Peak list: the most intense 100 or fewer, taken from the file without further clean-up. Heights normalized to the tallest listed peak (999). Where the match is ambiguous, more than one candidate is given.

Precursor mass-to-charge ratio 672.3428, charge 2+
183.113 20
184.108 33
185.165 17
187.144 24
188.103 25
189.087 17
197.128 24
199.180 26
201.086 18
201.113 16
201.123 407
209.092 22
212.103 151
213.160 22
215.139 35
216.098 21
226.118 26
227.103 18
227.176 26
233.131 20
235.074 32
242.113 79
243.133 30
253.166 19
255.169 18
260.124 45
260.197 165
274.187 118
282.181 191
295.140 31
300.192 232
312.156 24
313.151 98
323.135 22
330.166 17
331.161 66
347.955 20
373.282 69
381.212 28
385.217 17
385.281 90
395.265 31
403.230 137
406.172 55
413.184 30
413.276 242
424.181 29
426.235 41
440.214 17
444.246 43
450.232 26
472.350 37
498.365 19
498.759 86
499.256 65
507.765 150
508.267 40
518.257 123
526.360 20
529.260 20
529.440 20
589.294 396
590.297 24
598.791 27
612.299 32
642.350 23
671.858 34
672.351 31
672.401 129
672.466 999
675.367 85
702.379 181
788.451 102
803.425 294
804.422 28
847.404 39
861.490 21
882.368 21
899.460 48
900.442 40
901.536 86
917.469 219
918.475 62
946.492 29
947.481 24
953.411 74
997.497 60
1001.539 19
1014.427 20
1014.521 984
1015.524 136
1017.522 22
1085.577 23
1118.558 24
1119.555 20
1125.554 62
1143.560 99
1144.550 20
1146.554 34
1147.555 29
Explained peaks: y2 274.187; y3 403.230; y4 518.257; y5 589.294; y6 702.379; y7 803.425; y8 917.469; y9 1014.521; y9²⁺ 507.765; y10 1143.560; b2 201.123; b3 330.166; y3-H2O 385.217; y8-H2O 899.460; y8-NH3 900.442; y8-H2O²⁺ 450.232; y9-NH3 997.497; y9-H2O²⁺ 498.759; y10-H2O 1125.554; b2-H2O 183.113; b3-H2O 312.156; int. PN-CO 184.108; int. TL-CO 187.144; int. NT-CO 188.103; int. TL-H2O 197.128; int. EP-H2O 209.092; int. PN 212.103; int. TL 215.139; int. NT 216.098; int. EP 227.103; int. LE 243.133; int. PNT-H2O 295.140; int. PNT 313.151; int. PNTL 426.235; int. PNTLAD 612.299; y9-H2O²⁺ iso1 499.256; y9²⁺ iso1 508.267; y5 iso1 590.297; y7 iso1 804.422; y8 iso1 918.475; y9 iso1 1015.524
Putative peptide: SLEPNTLADEVR (confident)
PTMs: none
Calculated mass: 1342.6729 Da
Precursor mass error: -1.3 ppm
Backbone bonds with an ion: 9 of 11
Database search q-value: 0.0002
Termini: one end was not made by the enzyme
Order taken from the database: S1-L2, V11-R12

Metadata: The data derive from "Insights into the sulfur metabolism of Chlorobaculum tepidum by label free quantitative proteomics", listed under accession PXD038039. The biological material was derived from Chlorobaculum tepidum TLS. The sample: material: whole cell lysate; time: 20 hours post incubation. Digested with trypsin. Acquired with HCD fragmentation.